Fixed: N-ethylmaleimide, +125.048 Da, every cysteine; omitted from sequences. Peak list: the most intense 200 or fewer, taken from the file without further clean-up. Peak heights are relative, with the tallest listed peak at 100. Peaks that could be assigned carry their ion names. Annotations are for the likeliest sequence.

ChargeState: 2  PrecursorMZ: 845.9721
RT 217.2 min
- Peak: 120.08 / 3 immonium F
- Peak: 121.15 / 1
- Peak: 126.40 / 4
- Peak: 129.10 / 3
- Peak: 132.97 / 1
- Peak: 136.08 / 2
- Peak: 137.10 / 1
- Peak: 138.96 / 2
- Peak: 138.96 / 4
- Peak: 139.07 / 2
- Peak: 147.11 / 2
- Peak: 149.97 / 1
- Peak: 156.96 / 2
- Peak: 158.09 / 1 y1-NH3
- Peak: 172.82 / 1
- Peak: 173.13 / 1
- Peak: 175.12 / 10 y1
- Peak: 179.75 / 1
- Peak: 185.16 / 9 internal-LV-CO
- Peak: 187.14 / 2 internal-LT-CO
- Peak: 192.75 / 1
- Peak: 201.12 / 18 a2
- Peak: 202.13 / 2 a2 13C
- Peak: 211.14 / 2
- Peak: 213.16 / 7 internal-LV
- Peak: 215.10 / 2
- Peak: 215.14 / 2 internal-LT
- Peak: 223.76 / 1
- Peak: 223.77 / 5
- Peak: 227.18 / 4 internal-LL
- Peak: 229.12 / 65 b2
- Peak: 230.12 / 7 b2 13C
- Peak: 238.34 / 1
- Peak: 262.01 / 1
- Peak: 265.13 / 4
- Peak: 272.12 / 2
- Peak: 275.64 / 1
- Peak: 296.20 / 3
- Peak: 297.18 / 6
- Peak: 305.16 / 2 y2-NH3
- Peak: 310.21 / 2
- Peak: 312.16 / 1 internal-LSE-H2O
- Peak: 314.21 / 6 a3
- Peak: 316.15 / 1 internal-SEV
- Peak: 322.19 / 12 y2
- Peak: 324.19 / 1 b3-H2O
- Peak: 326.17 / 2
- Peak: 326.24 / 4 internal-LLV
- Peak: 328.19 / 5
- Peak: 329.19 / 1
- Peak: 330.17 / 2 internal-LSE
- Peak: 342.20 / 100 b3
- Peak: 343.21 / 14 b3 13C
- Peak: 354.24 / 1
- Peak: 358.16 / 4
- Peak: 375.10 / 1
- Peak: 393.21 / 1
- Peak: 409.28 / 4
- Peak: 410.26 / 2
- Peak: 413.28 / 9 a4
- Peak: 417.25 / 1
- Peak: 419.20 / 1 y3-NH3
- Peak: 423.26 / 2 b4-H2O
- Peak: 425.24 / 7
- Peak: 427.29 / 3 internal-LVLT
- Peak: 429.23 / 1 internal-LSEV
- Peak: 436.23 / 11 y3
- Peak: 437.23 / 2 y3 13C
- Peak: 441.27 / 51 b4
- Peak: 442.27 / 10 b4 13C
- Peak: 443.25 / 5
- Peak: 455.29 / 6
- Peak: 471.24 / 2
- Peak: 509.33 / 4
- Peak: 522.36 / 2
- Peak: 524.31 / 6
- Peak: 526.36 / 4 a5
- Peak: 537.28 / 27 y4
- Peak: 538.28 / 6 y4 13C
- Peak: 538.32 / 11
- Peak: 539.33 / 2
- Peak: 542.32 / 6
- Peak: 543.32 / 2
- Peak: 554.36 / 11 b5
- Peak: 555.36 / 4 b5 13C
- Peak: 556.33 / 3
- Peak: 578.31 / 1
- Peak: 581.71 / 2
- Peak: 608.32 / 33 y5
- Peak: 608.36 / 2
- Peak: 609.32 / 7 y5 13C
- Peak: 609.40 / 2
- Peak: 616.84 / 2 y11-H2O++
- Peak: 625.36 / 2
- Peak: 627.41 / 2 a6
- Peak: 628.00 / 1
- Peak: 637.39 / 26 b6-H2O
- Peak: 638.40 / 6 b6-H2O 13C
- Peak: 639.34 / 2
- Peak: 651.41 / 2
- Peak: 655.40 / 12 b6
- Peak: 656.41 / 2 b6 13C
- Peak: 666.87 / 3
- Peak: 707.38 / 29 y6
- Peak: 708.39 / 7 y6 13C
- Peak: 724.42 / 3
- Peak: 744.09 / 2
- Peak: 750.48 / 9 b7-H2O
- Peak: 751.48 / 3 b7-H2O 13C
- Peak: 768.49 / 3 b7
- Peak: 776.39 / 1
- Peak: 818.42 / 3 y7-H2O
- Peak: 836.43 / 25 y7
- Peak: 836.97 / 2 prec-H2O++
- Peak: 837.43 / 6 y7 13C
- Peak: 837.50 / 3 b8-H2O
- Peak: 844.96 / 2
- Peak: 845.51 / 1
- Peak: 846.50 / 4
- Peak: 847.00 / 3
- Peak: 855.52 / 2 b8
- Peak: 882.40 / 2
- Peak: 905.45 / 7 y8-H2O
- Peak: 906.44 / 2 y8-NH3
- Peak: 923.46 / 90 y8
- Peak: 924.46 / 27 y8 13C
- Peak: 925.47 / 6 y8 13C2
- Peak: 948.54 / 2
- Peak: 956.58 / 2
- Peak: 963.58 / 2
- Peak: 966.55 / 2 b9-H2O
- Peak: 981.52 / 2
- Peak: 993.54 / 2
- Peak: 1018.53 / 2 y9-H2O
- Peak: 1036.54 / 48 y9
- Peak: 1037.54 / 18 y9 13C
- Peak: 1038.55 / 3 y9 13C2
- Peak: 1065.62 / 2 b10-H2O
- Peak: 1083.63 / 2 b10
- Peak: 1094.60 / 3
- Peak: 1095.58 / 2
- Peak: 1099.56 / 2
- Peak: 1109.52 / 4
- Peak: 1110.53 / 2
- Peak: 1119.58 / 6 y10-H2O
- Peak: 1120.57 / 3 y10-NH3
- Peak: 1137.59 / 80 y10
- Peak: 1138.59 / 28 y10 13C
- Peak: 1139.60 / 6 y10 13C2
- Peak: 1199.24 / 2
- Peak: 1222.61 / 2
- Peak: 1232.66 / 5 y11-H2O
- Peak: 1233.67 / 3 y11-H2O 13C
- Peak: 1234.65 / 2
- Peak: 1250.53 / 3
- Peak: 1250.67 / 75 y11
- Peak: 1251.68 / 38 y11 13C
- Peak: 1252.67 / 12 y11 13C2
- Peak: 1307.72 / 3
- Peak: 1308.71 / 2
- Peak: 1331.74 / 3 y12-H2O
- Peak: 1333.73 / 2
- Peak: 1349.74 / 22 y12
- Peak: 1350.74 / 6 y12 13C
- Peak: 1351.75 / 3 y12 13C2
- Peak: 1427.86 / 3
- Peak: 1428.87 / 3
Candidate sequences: {"DLLVLTLSEVATNFR": "confident"}
Elemental formula: C76H127N19O24 | Calculated mass: 1689.9301 Da | Error: -0.3 ppm | Cleavages seen: 13 of 14 | Protein match: Nuclear pore membrane glycoprotein 210 (Gp210, A1Z6H7) | Residues: 818-832 | Organism: Drosophila melanogaster | Precursor neutral mass: 1689.930 Da

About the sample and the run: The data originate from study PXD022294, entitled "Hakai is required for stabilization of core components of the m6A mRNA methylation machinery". Taxonomy: Drosophila melanogaster. Cleaved with trypsin. Instrument = Q Exactive Plus; fragmentation = HCD.